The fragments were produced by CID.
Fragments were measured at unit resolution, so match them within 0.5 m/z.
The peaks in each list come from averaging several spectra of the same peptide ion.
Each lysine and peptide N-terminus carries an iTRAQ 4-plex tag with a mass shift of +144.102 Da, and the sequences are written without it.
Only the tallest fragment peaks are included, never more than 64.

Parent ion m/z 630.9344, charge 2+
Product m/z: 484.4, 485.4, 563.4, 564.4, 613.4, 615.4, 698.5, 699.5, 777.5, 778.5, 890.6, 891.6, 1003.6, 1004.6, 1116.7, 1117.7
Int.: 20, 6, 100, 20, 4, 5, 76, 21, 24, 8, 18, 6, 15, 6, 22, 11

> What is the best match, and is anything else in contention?
LLLVDKK, probability 99%

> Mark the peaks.
563.4 (y2), 777.5 (y4), 890.6 (y5), 1003.6 (y6), 484.4 (b3), 698.5 (b5), 485.4 (b3 13C), 564.4 (y2 13C), 699.5 (b5 13C), 778.5 (y4 13C), 891.6 (y5 13C), 1004.6 (y6 13C)